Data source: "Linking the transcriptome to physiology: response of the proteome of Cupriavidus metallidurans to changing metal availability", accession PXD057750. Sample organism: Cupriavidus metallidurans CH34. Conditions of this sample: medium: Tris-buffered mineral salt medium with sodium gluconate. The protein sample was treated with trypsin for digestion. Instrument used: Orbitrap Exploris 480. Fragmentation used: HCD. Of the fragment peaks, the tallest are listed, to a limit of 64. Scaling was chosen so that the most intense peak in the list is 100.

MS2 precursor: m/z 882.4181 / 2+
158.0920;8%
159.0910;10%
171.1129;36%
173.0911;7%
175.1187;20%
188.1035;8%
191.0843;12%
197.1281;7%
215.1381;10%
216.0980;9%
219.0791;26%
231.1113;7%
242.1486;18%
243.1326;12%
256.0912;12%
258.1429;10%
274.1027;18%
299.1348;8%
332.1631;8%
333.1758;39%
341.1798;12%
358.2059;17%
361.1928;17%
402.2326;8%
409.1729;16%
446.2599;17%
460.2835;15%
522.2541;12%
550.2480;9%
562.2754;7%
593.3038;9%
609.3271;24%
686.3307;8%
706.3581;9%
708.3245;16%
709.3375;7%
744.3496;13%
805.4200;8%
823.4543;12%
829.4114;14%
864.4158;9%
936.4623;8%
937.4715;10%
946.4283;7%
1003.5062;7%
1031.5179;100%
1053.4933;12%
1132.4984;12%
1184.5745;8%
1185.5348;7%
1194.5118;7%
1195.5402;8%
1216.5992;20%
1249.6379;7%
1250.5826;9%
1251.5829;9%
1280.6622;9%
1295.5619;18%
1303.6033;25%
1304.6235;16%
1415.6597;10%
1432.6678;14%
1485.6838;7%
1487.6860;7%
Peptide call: SMLESGQPEVMDALTR (99%)
PTMs: none; Precursor mass error: -0.8 ppm; Share of listed intensity explained: 34%; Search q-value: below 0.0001; Species: Cupriavidus metallidurans; Precursor neutral mass: 1762.822 Da; Residues the ladder does not order: S1-M2, E4-S5, G6-Q7, P8-E9, M11-D12, A13-T15
Labelled peaks: 175.12 y1, 460.28 y4, 706.36 y6, 805.42 y7, 1031.52 y9, 1216.60 y11, 1432.67 y13, 219.08 b2, 332.16 b3, 158.09 y1-NH3, 1415.66 y13-NH3, 708.32 y13-NH3 2+, 191.08 a2, 256.09 int. ESG-H2O, 274.10 int. ESG